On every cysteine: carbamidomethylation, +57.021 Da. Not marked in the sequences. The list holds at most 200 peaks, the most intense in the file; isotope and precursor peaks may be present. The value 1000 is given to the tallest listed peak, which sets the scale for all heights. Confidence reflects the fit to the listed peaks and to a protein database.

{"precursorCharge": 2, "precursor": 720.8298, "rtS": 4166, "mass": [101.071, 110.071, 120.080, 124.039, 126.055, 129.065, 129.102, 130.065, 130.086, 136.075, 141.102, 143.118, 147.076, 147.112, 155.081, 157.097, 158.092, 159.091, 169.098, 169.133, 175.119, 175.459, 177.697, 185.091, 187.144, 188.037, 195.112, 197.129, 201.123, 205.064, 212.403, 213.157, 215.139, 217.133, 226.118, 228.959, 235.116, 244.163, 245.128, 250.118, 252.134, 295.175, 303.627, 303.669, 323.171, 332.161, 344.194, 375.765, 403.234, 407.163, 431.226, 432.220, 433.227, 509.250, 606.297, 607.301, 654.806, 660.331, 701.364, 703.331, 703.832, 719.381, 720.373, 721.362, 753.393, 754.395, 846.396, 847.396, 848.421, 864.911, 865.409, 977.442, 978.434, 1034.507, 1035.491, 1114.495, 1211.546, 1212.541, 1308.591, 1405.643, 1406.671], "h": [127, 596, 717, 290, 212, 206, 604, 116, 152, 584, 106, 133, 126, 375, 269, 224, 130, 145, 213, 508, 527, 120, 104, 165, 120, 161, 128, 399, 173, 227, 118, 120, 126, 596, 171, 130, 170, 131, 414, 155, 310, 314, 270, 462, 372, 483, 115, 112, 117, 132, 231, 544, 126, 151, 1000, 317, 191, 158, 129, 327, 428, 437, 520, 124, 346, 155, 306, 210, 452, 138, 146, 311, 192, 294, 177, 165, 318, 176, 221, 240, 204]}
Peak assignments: immonium Y = 136.075 | y1-NH3 = 158.092 | immonium W = 159.091 | y1 = 175.119 | b2 = 205.064 | b4 = 407.163 | y5 = 509.250 | y6 = 606.297 | y6 iso1 = 607.301 | y8 = 848.421 | y9 = 1034.507
Peptide: GM[+15.9949]TTWELPGGYGR (firm)
Formula: C63H93N17O20S
Mass error: -3.7 ppm
Intensity explained: 18%
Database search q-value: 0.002
Organism: Homo sapiens
Observed mass: 1439.645 Da
Probable co-eluting peptide: VPFSPGPAPPPHMGELDQER [z=3] - b2 = 197.129 | b3 = 344.194 | b4 = 431.226 | y3 = 432.220 | y5 = 660.331 | b8 = 753.393 | y7 = 846.396 | y9 = 1114.495 | y10 = 1211.546 | y11 = 1308.591 | y12 = 1405.643

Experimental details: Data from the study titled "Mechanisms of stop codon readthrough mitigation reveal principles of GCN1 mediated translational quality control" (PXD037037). Species in the dataset: Caenorhabditis elegans and Homo sapiens. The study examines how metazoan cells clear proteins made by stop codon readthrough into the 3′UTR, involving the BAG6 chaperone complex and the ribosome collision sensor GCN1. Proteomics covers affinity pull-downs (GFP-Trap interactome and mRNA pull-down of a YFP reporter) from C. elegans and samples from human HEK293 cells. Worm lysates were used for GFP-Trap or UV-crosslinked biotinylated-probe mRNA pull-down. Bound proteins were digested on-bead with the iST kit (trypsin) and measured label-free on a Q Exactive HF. Protein digestion was performed with trypsin. Spectra from Q Exactive HF, fragmentation method HCD.